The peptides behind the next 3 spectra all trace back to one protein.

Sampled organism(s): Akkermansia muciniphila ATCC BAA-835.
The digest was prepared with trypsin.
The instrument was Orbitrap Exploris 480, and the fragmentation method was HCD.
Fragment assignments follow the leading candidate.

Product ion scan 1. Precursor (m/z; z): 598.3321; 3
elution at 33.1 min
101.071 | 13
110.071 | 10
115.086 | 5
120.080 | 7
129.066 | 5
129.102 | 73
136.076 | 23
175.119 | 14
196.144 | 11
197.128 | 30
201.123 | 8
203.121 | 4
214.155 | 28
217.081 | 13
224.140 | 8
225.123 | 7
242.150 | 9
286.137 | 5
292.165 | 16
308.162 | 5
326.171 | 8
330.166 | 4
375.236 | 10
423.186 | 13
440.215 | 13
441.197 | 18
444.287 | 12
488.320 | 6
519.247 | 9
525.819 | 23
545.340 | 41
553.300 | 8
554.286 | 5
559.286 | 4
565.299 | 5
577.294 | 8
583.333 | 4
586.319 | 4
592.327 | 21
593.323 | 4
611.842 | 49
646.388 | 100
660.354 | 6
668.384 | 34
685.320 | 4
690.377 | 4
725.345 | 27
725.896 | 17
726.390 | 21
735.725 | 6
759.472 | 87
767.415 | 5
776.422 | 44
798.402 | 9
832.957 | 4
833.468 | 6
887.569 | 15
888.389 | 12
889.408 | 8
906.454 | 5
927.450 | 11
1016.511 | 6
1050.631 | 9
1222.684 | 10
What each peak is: y1+ +R 175.119 | y3+ +SI 375.236 | y4+ +L 488.320 | y5+ +G 545.340 | y6+ +T 646.388 | y7+ +I 759.472 | y8+ +K 887.569 | y8++ 444.287 | y9+ +Y 1050.631 | y9++ 525.819 | y10++ +D 583.333 | y11+ +G 1222.684 | y11++ 611.842 | y12++ +I 668.384 | y13++ +D 725.896 | y14++ +T 776.422 | y15++ +L 832.957 | b2+ +QL 242.150 | y14-H2O++ 767.415 | b2-H2O+ 224.140 | b2-NH3+ 225.123 | b3-NH3+ 326.171 | b4-H2O+ 440.215 | b4-NH3+ 441.197 | b5-H2O+ 553.300 | b5-NH3+ 554.286 | b7-H2O+ 725.345 | b9-H2O+ 1016.511 | b10-H2O++ 565.299 | a1+ 101.071 | a2+ 214.155 | parent-H2O+++ 592.327 | LS internal 201.123 | TD internal 217.081 | DIG internal 286.137 | YK internal 292.165 | LTD internal 330.166 | immonium Y 136.076
Candidate sequences:
  QLTDIGDYKITGLSIR - very high, 99%

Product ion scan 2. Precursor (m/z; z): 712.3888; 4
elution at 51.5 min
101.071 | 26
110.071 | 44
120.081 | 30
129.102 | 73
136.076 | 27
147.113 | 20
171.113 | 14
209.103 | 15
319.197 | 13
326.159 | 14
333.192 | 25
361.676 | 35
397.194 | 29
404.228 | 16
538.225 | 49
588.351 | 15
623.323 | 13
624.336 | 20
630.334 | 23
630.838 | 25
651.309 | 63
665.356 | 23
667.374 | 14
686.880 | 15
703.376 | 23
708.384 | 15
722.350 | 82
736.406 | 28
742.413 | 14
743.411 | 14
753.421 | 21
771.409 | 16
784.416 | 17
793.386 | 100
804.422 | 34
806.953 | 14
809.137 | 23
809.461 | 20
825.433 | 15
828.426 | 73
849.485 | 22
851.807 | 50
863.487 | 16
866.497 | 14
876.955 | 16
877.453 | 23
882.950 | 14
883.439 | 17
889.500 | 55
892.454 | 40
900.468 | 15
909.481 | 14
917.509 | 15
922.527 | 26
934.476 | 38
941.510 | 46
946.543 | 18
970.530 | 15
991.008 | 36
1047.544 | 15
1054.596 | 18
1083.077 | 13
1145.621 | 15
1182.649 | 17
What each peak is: y1+ +K 147.113 | y2+ +W 333.192 | y3+ +A 404.228 | y5+ +AL 588.351 | y6+ +D 703.376 | y7+ +T 804.422 | y8+ +L 917.509 | y10+ +DL 1145.621 | y13++ +YMK 784.416 | y15++ +NA 876.955 | y16++ +D 934.476 | y16+++ 623.323 | y17++ +L 991.008 | y18++ +I 1047.544 | y19++ +A 1083.077 | b8+ 753.421 | b9+ +I 866.497 | y1-H2O+ 129.102 | y8-NH3+ 900.468 | b7-NH3+ 665.356 | b8-NH3+ 736.406 | b9-NH3+ 849.485 | a1+ 101.071 | immonium Y 136.076 | y15++ isotope 877.453
Candidate sequences:
  QAGKPTVAILDNAYMKDLLTDALAWK - high, 90%
Probable co-eluting peptide: HAEEALAAVLESIKEGVKESGKVQIIGFGTFATK, charge 5, m/z 712.39; its peaks: b2+ 209.103 | y3+ 319.197 | b5+ 538.225 | y6+ 624.336 | b6+ 651.309 | b7+ 722.350 | y7+ 771.409 | b8+ 793.386 | y8+ 828.426 | b9+ 892.454 | y9+ 941.510 | y10+ 1054.596 | y11+ 1182.649

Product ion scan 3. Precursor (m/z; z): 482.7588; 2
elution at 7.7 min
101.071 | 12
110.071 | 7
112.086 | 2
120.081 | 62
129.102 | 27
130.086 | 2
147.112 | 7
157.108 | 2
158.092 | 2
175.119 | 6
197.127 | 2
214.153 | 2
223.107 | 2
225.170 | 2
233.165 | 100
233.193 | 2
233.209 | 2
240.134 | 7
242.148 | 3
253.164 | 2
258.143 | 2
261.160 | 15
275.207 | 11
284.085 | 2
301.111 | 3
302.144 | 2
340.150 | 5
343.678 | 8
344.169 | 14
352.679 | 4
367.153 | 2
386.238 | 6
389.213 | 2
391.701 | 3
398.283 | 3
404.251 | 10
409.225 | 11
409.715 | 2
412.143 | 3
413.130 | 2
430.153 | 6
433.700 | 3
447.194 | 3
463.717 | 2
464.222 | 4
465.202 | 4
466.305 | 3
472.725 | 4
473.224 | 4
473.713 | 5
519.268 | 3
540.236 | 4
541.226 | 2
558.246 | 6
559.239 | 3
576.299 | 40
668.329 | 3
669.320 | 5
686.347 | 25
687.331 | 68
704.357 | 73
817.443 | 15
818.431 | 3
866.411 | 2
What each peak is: y1+ +K 147.112 | y2+ +K 275.207 | y3+ +E 404.251 | y5+ +GD 576.299 | y6+ +Q 704.357 | y6++ 352.679 | y7+ +I 817.443 | y7++ 409.225 | b2+ +FI 261.160 | b3+ +Q 389.213 | y1-H2O+ 129.102 | y1-NH3+ 130.086 | y3-H2O+ 386.238 | y6-H2O+ 686.347 | y6-NH3+ 687.331 | y6-H2O++ 343.678 | y6-NH3++ 344.169 | a2+ 233.165 | IQ-CO internal 214.153 | EK-H2O internal 240.134 | IQ internal 242.148 | EK internal 258.143 | immonium Q 101.071 | immonium F 120.081
Candidate sequences:
  FIQGDEKK - very high, 99%

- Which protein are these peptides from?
  DUF4340 domain-containing protein (Amuc_0006, B2UL64).

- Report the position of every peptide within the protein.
  QLTDIGDYKITGLSIR (366-381), FIQGDEKK (393-400), QAGKPTVAILDNAYMKDLLTDALAWK (490-515).

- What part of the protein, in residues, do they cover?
  50 out of 684 residues (7%).